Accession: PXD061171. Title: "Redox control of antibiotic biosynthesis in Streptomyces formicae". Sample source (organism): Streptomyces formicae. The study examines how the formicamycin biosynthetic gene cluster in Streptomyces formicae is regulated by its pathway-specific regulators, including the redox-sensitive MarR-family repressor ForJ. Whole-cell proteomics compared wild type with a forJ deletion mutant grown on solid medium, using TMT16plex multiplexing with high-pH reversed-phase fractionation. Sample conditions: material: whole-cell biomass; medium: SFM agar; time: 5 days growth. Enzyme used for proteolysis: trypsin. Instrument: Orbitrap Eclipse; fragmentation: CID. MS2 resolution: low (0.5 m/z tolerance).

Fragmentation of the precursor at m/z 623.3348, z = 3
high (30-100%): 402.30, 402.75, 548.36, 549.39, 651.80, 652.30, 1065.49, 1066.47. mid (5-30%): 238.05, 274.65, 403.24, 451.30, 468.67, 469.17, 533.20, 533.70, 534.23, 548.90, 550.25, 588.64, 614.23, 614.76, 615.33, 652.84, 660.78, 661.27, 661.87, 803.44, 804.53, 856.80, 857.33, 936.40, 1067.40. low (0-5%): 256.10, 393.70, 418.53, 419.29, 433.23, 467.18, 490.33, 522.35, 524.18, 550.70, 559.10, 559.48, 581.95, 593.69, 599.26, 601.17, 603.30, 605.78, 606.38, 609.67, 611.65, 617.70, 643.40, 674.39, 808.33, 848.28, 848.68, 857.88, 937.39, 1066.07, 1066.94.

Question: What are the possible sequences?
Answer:
#1 [+304.2071]-ASSEEGAEPSAPK[+304.2071] - 0.99

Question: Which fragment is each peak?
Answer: 451.30 = y1+; 548.36 = y2+; 803.44 = y5+; 402.30 = y5++; 808.33 = b5+; 936.40 = b7+; 468.67 = b7++; 1065.49 = b8+; 533.70 = b8++; 581.95 = b9++; 660.78 = b11++; 651.80 = b11-H2O++; 937.39 = b7+ iso1

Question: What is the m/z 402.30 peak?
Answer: At m/z 402.30: y5++, corresponding to the last 5 residues (PSAPK), charge 2+.

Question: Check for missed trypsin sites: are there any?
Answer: It has none.